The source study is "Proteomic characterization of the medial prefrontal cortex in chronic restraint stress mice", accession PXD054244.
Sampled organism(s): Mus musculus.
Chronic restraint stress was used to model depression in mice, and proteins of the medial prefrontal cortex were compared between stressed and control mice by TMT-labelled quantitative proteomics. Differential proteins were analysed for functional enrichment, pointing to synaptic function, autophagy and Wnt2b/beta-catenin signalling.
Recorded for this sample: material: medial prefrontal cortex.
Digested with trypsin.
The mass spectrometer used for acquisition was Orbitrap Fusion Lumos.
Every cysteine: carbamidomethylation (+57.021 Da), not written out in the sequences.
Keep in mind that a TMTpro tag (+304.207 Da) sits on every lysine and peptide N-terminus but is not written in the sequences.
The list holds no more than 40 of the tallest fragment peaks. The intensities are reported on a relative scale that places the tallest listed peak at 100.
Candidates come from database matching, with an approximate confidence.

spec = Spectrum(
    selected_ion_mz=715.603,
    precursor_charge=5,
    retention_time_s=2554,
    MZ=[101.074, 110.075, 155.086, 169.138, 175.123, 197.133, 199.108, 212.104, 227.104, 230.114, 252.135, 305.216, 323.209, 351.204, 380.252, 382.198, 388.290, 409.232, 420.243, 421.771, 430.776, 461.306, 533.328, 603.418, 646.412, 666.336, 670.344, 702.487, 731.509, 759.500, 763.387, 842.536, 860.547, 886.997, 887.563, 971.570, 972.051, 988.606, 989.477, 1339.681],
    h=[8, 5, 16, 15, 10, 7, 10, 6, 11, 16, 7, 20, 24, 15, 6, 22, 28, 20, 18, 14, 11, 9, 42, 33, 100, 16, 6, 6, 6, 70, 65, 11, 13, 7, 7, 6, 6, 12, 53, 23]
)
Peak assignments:
mz,ion
409.23,y3
666.34,y6
763.39,y7
382.20,y7 2+
989.48,y9
1339.68,y13
670.34,y13 2+
420.24,b1
533.33,b2
646.41,b3
759.50,b4
860.55,b5
988.61,b6
842.54,b5-H2O
971.57,b6-NH3
199.11,internal PE-CO
212.10,internal TQ-H2O
227.10,internal PE
230.11,internal TQ
252.14,internal PGP
351.20,internal PGPV
603.42,internal GLK
702.49,internal VGLK
305.22,cleaved tag
Top candidate: DILITQMGTAQGVGLKPGPVPEPGAEPHR
Certainty: 90%
Modifications: only the fixed ones
Formula: C146[13C]14H263N39[15N]4O46S
Intensity explained: 77%
Bond coverage: 11 of 28
Protein match: Protein bassoon (Bsn, O88737)
Position in protein: 1820-1848
Order not shown by the fragments: M7-K16, P17-V20, P21-E22, G24-E26, P27-R29